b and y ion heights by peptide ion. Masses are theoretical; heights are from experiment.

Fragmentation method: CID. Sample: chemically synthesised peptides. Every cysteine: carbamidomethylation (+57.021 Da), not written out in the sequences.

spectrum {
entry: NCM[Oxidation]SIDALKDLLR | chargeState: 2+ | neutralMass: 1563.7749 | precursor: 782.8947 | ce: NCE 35
peak,m/z,INTENSITY,annotation
1,275.081,95,b2
2,288.203,53,y2
3,379.250,8,y6²⁺
4,401.287,263,y3
5,414.769,17,y7²⁺
6,422.116,169,b3
7,472.282,13,y8²⁺
8,509.148,52,b4
9,516.314,295,y4
10,525.241,37,b9²⁺
11,528.824,14,y9²⁺
12,572.340,275,y10²⁺
13,582.755,22,b10²⁺
14,622.232,56,b5
15,639.297,57,b11²⁺
16,644.409,243,y5
17,645.858,163,y11²⁺
18,725.873,146,y12²⁺
19,737.259,438,b6
20,757.493,179,y6
21,808.296,11,b7
22,828.530,438,y7
23,921.380,61,b8
24,943.557,502,y8
25,1049.475,18,b9
26,1056.641,141,y9
27,1143.673,1000,y10
28,1164.502,113,b10
29,1277.586,24,b11
30,1290.709,153,y11
31,1390.671,46,b12
}

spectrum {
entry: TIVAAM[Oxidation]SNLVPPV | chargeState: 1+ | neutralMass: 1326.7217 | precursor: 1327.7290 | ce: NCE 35
peak,m/z,INTENSITY,annotation
1,456.282,1,b5
2,603.317,2,b6
3,638.387,1,y6
4,690.349,3,b7
5,725.419,1,y7
6,804.392,14,b8
7,872.455,5,y8
8,917.476,116,b9
9,943.492,1,y9
10,1014.529,1,y10
11,1016.544,1000,b10
12,1113.597,10,y11
13,1210.650,1,b12
}

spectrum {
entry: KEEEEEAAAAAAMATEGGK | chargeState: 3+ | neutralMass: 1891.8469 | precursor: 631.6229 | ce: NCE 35
peak,m/z,INTENSITY,annotation
1,194.097,1,b3²⁺
2,204.134,37,y2
3,246.127,8,y5²⁺
4,258.145,13,b2
5,261.156,118,y3
6,323.140,7,b5²⁺
7,347.165,16,y7²⁺
8,382.684,17,y8²⁺
9,387.187,25,b3
10,390.198,249,y4
11,418.203,40,y9²⁺
12,423.180,14,b7²⁺
13,453.721,64,y10²⁺
14,458.698,48,b8²⁺
15,489.240,40,y11²⁺
16,491.246,503,y5
17,494.217,260,b9²⁺
18,516.230,53,b4
19,529.735,687,b10²⁺
20,560.277,46,y13²⁺
21,562.283,506,y6
22,565.254,796,b11²⁺
23,600.773,1000,b12²⁺
24,624.798,22,y14²⁺
25,645.273,32,b5
26,666.293,401,b13²⁺
27,689.319,21,y15²⁺
28,693.324,645,y7
29,701.811,451,b14²⁺
30,752.335,495,b15²⁺
31,764.361,540,y8
32,774.315,36,b6
33,816.857,414,b16²⁺
34,835.398,259,y9
35,845.352,425,b7
36,845.367,425,b17²⁺
37,873.878,213,b18²⁺
38,906.435,85,y10
39,916.389,75,b8
40,977.472,25,y11
41,987.427,92,b9
42,1048.509,6,y12
43,1058.464,71,b10
44,1129.501,18,b11
45,1200.538,26,b12
}

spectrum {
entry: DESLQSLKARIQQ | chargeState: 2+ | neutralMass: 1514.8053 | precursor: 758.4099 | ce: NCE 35
peak,m/z,INTENSITY,annotation
1,245.077,127,b2
2,275.135,44,y2
3,332.109,166,b3
4,372.230,19,y6²⁺
5,388.219,40,y3
6,445.193,75,b4
7,451.235,6,b8²⁺
8,472.288,80,y8²⁺
9,536.317,127,y9²⁺
10,544.320,425,y4
11,564.804,147,b10²⁺
12,573.251,62,b5
13,592.859,194,y10²⁺
14,615.357,844,y5
15,621.346,68,b11²⁺
16,636.375,824,y11²⁺
17,660.284,107,b6
18,685.375,529,b12²⁺
19,700.896,1000,y12²⁺
20,743.452,705,y6
21,773.368,75,b7
22,856.536,373,y7
23,901.463,38,b8
24,943.568,826,y8
25,972.500,177,b9
26,1071.627,356,y9
27,1128.601,208,b10
28,1184.711,40,y10
29,1241.685,201,b11
30,1271.743,68,y11
31,1369.743,55,b12
32,1400.786,1,y12
}

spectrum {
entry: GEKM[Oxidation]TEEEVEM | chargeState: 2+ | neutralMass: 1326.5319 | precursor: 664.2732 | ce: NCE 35
peak,m/z,INTENSITY,annotation
1,187.071,1,b2
2,279.101,125,y2
3,282.128,2,b5²⁺
4,315.166,13,b3
5,378.169,53,y3
6,411.171,4,b7²⁺
7,462.202,36,b4
8,475.692,26,b8²⁺
9,507.212,121,y4
10,525.226,142,b9²⁺
11,563.249,65,b5
12,589.748,1000,b10²⁺
13,635.763,78,y10²⁺
14,636.255,176,y5
15,692.292,137,b6
16,765.297,37,y6
17,821.335,183,b7
18,866.345,22,y7
19,950.377,226,b8
20,1013.380,34,y8
21,1049.446,718,b9
22,1141.475,19,y9
23,1178.488,137,b10
}

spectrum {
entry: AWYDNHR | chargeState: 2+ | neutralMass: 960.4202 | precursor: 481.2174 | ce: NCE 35
peak,m/z,INTENSITY,annotation
1,175.119,111,y1
2,258.124,347,b2
3,271.128,5,y4²⁺
4,312.178,139,y2
5,352.659,237,y5²⁺
6,394.162,9,b6²⁺
7,421.187,32,b3
8,426.221,134,y3
9,445.699,268,y6²⁺
10,536.214,28,b4
11,541.248,266,y4
12,650.257,19,b5
13,704.311,1000,y5
14,787.316,69,b6
15,890.390,6,y6
}

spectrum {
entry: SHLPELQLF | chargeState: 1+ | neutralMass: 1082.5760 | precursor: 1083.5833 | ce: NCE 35
peak,m/z,INTENSITY,annotation
1,338.182,67,b3
2,407.229,13,y3
3,435.235,1,b4
4,520.313,23,y4
5,564.278,95,b5
6,649.356,63,y5
7,677.362,209,b6
8,746.408,888,y6
9,805.420,505,b7
10,859.492,408,y7
11,918.504,1000,b8
12,996.551,14,y8
}

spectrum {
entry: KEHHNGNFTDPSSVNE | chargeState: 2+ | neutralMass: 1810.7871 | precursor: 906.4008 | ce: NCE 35
peak,m/z,INTENSITY,annotation
1,258.145,3,b2
2,262.103,7,y2
3,361.172,15,y3
4,395.204,29,b3
5,448.204,23,y4
6,532.263,43,b4
7,533.247,9,b9²⁺
8,535.236,19,y5
9,590.760,34,b10²⁺
10,632.289,1000,y6
11,639.286,17,b11²⁺
12,646.306,55,b5
13,682.803,33,b12²⁺
14,703.327,29,b6
15,709.303,61,y13²⁺
16,726.319,66,b13²⁺
17,747.316,96,y7
18,775.853,374,b14²⁺
19,777.832,69,y14²⁺
20,817.370,72,b7
21,832.874,493,b15²⁺
22,842.353,75,y15²⁺
23,848.363,89,y8
}

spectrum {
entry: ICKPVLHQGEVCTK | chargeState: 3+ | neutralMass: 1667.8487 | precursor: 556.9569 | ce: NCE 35
peak,m/z,INTENSITY,annotation
1,204.599,1,y3²⁺
2,248.160,15,y2
3,250.138,2,b4²⁺
4,254.133,2,y4²⁺
5,274.122,239,b2
6,347.165,6,y6²⁺
7,356.215,11,b6²⁺
8,402.217,149,b3
9,408.191,38,y3
10,411.195,41,y7²⁺
11,424.744,114,b7²⁺
12,479.724,159,y8²⁺
13,488.773,114,b8²⁺
14,499.270,13,b4
15,507.260,69,y4
16,517.284,15,b9²⁺
17,536.266,48,y9²⁺
18,581.805,33,b10²⁺
19,585.800,23,y10²⁺
20,598.338,13,b5
21,631.340,19,b11²⁺
22,634.327,912,y11²⁺
23,636.302,28,y5
24,693.324,255,y6
25,698.374,1000,y12²⁺
26,711.355,64,b12²⁺
27,711.422,64,b6
28,761.879,38,b13²⁺
29,778.390,267,y13²⁺
30,821.382,146,y7
31,848.481,87,b7
32,958.441,26,y8
33,976.540,1,b8
34,1071.525,13,y9
35,1162.604,2,b10
36,1170.594,1,y10
37,1267.646,7,y11
}

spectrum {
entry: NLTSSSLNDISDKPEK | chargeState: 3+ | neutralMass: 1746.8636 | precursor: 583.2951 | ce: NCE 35
peak,m/z,INTENSITY,annotation
1,187.108,1,y3²⁺
2,228.134,54,b2
3,251.155,6,y4²⁺
4,276.155,1,y2
5,308.669,1,y5²⁺
6,329.182,11,b3
7,352.185,2,y6²⁺
8,373.208,3,y3
9,408.727,6,y7²⁺
10,416.214,1,b4
11,466.240,4,y8²⁺
12,503.246,4,b5
13,523.262,8,y9²⁺
14,579.804,1,y10²⁺
15,590.278,1,b6
16,616.330,2,y5
17,623.320,22,y11²⁺
18,666.836,40,y12²⁺
19,703.362,12,y6
20,710.352,212,y13²⁺
21,736.865,1,b14²⁺
22,760.876,1000,y14²⁺
23,801.386,2,b15²⁺
24,816.446,3,y7
25,817.405,11,b8
26,817.418,11,y15²⁺
27,931.473,1,y8
28,932.432,2,b9
29,1045.516,1,y9
30,1132.548,1,b11
31,1158.600,1,y10
32,1247.575,1,b12
33,1332.664,1,y12
}

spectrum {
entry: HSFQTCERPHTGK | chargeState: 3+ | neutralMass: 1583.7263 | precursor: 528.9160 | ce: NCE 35
peak,m/z,INTENSITY,annotation
1,204.134,37,y2
2,225.098,151,b2
3,250.616,6,b4²⁺
4,301.140,15,b5²⁺
5,305.182,126,y3
6,348.201,90,y6²⁺
7,372.167,28,b3
8,412.722,53,y7²⁺
9,442.241,4,y4
10,445.677,22,b7²⁺
11,500.225,91,b4
12,523.727,364,b8²⁺
13,539.294,55,y5
14,543.261,49,y9²⁺
15,572.254,8,b9²⁺
16,601.273,6,b5
17,607.291,63,y10²⁺
18,640.783,369,b10²⁺
19,680.825,543,y11²⁺
20,691.307,140,b11²⁺
21,695.395,11,y6
22,719.818,389,b12²⁺
23,724.341,1000,y12²⁺
24,761.304,32,b6
25,824.437,8,y7
26,890.346,41,b7
27,1046.447,14,b8
28,1143.500,28,b9
}

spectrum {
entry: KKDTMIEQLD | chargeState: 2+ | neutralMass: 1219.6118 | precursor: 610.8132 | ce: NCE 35
peak,m/z,INTENSITY,annotation
1,247.129,227,y2
2,257.197,50,b2
3,359.202,18,b6²⁺
4,372.224,88,b3
5,375.187,98,y3
6,423.723,43,b7²⁺
7,473.272,108,b4
8,487.752,379,b8²⁺
9,504.230,155,y4
10,544.294,1000,b9²⁺
11,546.766,39,y9²⁺
12,604.312,158,b5
13,617.314,16,y5
14,717.396,821,b6
15,748.355,91,y6
16,846.439,469,b7
17,849.402,121,y7
18,964.429,24,y8
19,974.498,632,b8
20,1087.582,25,b9
21,1092.524,115,y9
}

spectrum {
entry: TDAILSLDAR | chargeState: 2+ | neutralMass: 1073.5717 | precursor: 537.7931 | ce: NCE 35
peak,m/z,INTENSITY,annotation
1,175.119,10,y1
2,217.082,109,b2
3,246.156,75,y2
4,281.153,1,y5²⁺
5,288.119,250,b3
6,337.695,2,y6²⁺
7,361.183,162,y3
8,394.237,3,y7²⁺
9,401.203,409,b4
10,429.756,29,y8²⁺
11,474.267,170,y4
12,487.269,7,y9²⁺
13,514.287,378,b5
14,561.299,659,y5
15,601.319,94,b6
16,674.383,1000,y6
17,714.403,70,b7
18,787.467,160,y7
19,829.430,71,b8
20,858.504,205,y8
21,900.467,14,b9
22,973.531,4,y9
}